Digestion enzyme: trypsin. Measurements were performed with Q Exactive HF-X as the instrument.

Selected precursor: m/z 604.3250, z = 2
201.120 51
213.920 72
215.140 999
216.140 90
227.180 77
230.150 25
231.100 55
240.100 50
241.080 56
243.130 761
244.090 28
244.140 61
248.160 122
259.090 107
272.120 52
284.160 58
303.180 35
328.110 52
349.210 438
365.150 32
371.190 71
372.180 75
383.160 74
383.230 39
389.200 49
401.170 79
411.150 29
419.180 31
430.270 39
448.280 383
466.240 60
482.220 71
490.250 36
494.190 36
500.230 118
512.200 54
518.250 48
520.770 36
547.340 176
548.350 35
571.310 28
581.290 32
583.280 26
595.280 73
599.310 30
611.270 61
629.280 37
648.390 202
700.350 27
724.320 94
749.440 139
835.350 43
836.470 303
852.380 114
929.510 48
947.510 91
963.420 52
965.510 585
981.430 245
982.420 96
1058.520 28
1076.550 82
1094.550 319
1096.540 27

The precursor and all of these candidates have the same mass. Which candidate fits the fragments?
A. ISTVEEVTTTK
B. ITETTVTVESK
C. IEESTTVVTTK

Candidate C: IEESTTVVTTK. For the b and y ions, the match counts are 4 for A, 2 for B and 11 for C.

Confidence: 0.99
Ions assigned:
* 248.160 = y2 +TK
* 349.210 = y3 +T
* 448.280 = y4 +V
* 547.340 = y5 +V
* 648.390 = y6 +T
* 749.440 = y7 +T
* 836.470 = y8 +S
* 965.510 = y9 +E
* 1094.550 = y10 +E
* 243.130 = b2 +IE
* 372.180 = b3 +E
* 230.150 = y2-H2O
* 430.270 = y4-H2O
* 947.510 = y9-H2O
* 1076.550 = y10-H2O
* 215.140 = a2
* 241.080 = int EE-H2O
* 259.090 = int EE
* 389.200 = int STTV